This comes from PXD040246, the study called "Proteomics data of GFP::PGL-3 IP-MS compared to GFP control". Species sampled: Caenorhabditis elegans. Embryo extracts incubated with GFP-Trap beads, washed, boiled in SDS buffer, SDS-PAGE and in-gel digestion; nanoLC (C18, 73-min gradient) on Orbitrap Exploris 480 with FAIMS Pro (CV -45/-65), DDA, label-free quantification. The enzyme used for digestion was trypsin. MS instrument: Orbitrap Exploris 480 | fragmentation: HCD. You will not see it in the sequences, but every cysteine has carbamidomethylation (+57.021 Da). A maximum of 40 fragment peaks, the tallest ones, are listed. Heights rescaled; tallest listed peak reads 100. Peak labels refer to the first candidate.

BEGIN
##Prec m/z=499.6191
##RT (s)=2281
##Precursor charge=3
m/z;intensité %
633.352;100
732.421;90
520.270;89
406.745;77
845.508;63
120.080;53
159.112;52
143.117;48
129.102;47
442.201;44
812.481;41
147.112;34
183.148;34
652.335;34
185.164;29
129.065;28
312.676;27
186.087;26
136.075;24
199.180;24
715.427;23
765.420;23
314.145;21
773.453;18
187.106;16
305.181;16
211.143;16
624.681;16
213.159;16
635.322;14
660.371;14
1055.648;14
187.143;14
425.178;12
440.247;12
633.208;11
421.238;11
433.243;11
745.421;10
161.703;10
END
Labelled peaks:
m/z 147.112: y1
m/z 305.181: y3
m/z 433.243: y4
m/z 520.270: y5
m/z 633.352: y6
m/z 732.421: y7
m/z 845.508: y8
m/z 1055.648: y10
m/z 129.065: b2
m/z 186.087: b3
m/z 314.145: b4
m/z 442.201: b5
m/z 652.335: b7
m/z 765.420: b8
m/z 129.102: y1-H2O
m/z 425.178: b5-NH3
m/z 635.322: b7-NH3
m/z 183.148: int(PI-CO)
m/z 185.164: int(IV-CO)
m/z 211.143: int(PI)
m/z 213.159: int(IV)
Leading candidate: GAGQQPIIVLSQGTK
ID confidence: secure, 99%
Mods: none; Monoisotopic mass: 1495.8358 Da; Protein match: T-complex protein 1 subunit gamma (cct-3, Q9N4J8); Position in protein: 3-17; Species: Caenorhabditis elegans; Residues the ladder does not order: G1-A2, P6-I7, G13-T14